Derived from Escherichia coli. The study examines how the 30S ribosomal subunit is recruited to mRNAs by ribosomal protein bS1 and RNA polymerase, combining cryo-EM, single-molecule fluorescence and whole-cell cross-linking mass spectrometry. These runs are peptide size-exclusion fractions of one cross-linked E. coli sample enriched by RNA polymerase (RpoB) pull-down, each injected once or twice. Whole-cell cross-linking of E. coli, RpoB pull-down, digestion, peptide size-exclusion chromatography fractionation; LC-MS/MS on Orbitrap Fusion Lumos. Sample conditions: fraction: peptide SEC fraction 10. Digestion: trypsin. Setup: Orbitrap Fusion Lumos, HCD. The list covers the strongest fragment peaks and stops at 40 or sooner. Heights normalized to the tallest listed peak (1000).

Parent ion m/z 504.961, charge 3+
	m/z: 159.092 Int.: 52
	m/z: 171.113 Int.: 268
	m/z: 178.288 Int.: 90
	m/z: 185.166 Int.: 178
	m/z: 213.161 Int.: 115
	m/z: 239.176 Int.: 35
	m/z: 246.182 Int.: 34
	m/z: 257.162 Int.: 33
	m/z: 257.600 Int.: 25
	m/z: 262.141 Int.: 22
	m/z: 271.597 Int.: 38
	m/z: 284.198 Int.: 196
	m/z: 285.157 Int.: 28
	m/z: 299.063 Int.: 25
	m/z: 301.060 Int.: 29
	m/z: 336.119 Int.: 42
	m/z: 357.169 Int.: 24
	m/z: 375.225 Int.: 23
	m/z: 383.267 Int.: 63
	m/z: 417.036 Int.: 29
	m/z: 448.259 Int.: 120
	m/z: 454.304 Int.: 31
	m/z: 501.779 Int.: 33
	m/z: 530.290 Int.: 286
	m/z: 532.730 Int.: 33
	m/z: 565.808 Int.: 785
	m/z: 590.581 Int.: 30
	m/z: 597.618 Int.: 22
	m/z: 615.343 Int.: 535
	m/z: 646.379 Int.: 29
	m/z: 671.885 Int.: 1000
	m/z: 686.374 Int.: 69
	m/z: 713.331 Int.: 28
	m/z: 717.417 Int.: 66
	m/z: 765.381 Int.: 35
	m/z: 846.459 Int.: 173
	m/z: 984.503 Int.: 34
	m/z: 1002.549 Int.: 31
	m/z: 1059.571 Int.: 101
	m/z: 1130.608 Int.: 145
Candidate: AVLVAGGVEAE[Methyl]KLDK
Match probability: 75%
Close rivals: AVLVAGGVEAEK[Methyl]LDK (15%)
Species: Escherichia coli
Ion assignments for the leading candidate:
| m/z | ion |
|---|---|
| 262.141 | y2 |
| 375.225 | y3 |
| 646.379 | y5 |
| 717.417 | y6 |
| 846.459 | y7 |
| 1002.549 | y9 |
| 501.779 | y9(2+) |
| 1059.571 | y10 |
| 530.290 | y10(2+) |
| 1130.608 | y11 |
| 565.808 | y11(2+) |
| 615.343 | y12(2+) |
| 671.885 | y13(2+) |
| 448.259 | y13(3+) |
| 171.113 | b2 |
| 284.198 | b3 |
| 383.267 | b4 |
| 454.304 | b5 |
| 185.166 | internal VL-CO |
| 213.161 | internal VL |
| 285.157 | internal VAGG |